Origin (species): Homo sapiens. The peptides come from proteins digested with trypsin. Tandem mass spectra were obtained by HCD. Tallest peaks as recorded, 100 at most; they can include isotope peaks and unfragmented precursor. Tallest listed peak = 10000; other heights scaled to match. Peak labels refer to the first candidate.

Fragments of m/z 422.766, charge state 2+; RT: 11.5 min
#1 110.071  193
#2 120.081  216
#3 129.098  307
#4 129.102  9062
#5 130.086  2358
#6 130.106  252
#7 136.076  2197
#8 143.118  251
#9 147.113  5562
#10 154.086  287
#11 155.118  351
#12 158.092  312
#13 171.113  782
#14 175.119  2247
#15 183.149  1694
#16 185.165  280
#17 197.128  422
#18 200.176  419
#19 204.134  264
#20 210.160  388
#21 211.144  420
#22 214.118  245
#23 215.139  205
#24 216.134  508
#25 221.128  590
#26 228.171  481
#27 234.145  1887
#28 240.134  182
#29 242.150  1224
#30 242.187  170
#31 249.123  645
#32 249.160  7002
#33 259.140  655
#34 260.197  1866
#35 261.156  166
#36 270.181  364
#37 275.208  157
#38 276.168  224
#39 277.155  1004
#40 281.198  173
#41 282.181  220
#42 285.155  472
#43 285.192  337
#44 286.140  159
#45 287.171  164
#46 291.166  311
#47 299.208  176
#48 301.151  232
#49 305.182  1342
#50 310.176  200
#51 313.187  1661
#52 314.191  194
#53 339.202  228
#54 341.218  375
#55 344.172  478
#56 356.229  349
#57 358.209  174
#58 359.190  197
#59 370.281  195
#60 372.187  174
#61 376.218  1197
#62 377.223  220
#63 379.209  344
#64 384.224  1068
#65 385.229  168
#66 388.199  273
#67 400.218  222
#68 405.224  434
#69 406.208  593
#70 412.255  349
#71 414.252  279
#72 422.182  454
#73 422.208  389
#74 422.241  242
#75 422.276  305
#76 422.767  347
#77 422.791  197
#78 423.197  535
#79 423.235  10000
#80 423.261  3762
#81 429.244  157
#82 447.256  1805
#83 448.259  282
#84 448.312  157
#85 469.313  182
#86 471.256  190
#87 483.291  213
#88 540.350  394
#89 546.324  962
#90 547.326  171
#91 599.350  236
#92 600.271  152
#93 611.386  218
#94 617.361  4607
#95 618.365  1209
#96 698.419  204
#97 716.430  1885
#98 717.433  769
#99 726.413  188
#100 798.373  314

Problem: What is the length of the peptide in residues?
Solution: 9 residues.

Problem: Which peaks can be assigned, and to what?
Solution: 147.113: y1 +K, 234.145: y2 +S, 305.182: y3 +A, 376.218: y4 +A, 447.256: y5 +A, 546.324: y6 +V, 617.361: y7 +A, 716.430: y8 +V, 228.171: b2 +KV, 299.208: b3 +A, 469.313: b5 +VA, 540.350: b6 +A, 611.386: b7 +A, 698.419: b8 +S, 129.102: y1-H2O, 130.086: y1-NH3, 216.134: y2-H2O, 287.171: y3-H2O, 358.209: y4-H2O, 359.190: y4-NH3, 429.244: y5-H2O, 599.350: y7-H2O, 210.160: b2-H2O, 211.144: b2-NH3, 281.198: b3-H2O, 282.181: b3-NH3, 200.176: a2, 414.252: p-NH3(2+), 422.767: p(2+), 214.118: int AAA, 242.150: int AVA, 270.181: int VAV, 301.151: int AAAS, 313.187: int AVAA, 341.218: int VAVA, 130.106: y1-H2O+i, 314.191: int AVAA+i, 377.223: y4+i, 448.259: y5+i, 547.326: y6+i, 618.365: y7+i, 717.433: y8+i

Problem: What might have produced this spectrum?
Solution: KVAVAAASK
Posterior probability: 0.99
Alternative assignments: none

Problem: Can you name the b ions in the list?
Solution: b2, b3, b5, b6, b7 and b8.

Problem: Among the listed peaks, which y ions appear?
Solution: y1, y2, y3, y4, y5, y6, y7 and y8.

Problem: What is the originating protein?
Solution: Cellular retinoic acid-binding protein 1 (CRABP1, P29762), residues 31 to 39.